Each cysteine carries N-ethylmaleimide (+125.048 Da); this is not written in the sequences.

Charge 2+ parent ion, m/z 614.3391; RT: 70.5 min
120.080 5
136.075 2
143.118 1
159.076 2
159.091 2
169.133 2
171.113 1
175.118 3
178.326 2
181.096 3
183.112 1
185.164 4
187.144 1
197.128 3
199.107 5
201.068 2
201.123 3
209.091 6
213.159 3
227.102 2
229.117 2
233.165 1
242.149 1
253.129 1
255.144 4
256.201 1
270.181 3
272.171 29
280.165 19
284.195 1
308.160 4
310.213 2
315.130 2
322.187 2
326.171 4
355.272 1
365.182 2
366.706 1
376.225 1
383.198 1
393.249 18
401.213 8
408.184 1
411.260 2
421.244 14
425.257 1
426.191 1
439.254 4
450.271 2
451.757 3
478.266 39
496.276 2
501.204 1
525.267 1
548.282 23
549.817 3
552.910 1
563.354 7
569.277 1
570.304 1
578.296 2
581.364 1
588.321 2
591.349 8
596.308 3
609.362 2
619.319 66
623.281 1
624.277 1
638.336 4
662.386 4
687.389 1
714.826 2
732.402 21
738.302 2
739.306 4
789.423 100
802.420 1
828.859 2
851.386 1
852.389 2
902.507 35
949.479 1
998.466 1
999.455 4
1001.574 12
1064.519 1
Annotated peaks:
  175.118 y1 +R
  272.171 y2 +P
  401.213 y3 +E
  548.282 y4 +F
  619.319 y5 +A
  732.402 y6 +I
  366.706 y6^2+
  789.423 y7 +G
  902.507 y8 +L
  451.757 y8^2+
  1001.574 y9 +V
  549.817 y10^2+ +P
  227.102 b2 +EP
  326.171 b3 +V
  439.254 b4 +L
  496.276 b5 +G
  609.362 b6 +I
  255.144 y2-NH3
  209.091 b2-H2O
  308.160 b3-H2O
  421.244 b4-H2O
  478.266 b5-H2O
  591.349 b6-H2O
  662.386 b7-H2O
  199.107 a2
  411.260 a4
  581.364 a6
  143.118 internal LG-CO
  169.133 internal PV-CO
  171.113 internal LG
  185.164 internal VL-CO
  197.128 internal PV
  213.159 internal VL
  242.149 internal GIA
  270.181 internal VLG
  284.195 internal LGI
  310.213 internal PVL
  120.080 immonium F
Potential peptides: {"EPVLGIAFEPR": 0.99}
Modifications: none; Theoretical neutral mass: 1226.6659 Da; Intensity explained: 78%; Bond coverage: 10 of 10; Order taken from the database: none

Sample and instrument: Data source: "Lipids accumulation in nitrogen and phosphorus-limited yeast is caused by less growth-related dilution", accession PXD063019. Species listed for the study: Yarrowia lipolytica and Rhodotorula toruloides. Sample details: strain: IFO0880; material: cells; method: label-free data-dependent acquisition, Orbitrap Fusion Lumos. Digestion protease: trypsin. Frag. method: HCD.